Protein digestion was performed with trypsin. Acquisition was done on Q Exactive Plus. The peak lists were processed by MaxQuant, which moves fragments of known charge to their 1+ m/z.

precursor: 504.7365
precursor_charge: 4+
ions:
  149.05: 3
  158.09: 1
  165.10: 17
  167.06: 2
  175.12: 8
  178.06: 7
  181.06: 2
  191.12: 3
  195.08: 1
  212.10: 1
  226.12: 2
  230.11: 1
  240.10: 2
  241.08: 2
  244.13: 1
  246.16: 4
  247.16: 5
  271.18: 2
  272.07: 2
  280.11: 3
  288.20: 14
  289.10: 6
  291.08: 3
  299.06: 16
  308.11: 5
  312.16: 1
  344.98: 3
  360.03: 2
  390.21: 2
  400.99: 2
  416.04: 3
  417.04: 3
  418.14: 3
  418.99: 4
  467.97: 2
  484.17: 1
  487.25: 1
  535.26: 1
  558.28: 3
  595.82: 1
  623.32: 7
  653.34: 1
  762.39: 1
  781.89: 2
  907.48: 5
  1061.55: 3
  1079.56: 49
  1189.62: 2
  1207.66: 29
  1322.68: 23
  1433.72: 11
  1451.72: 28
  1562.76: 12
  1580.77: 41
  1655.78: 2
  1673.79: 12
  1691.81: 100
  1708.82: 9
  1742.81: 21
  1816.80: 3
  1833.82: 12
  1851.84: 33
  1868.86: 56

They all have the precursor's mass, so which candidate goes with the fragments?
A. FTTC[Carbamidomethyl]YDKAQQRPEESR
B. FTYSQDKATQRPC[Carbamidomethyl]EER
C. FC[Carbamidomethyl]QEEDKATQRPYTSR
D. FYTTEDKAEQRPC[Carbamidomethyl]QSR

(C)
A count of matched b and y ions gives 2 for A, 2 for B, 13 for C and 3 for D.

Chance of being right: 0.99
Identified fragments: 175.12 [y1], 623.32 [y5], 312.16 [y5(2+)], 390.21 [y6(2+)], 907.48 [y7], 1079.56 [y9], 1207.66 [y10], 1322.68 [y11], 1451.72 [y12], 1580.77 [y13], 1708.82 [y14], 1868.86 [y15], 467.97 [y15(4+)], 308.11 [b2], 158.09 [y1-NH3], 762.39 [y6-NH3], 1061.55 [y9-H2O], 595.82 [y10-NH3(2+)], 653.34 [y11-NH3(2+)], 1433.72 [y12-H2O], 1562.76 [y13-H2O], 781.89 [y13-H2O(2+)], 1691.81 [y14-NH3], 1851.84 [y15-NH3], 280.11 [a2], 212.10 [internal-TQ-H2O], 230.11 [internal-TQ], 244.13 [internal-DK], 289.10 [internal-C[Carbamidomethyl]Q], 418.14 [internal-C[Carbamidomethyl]QE]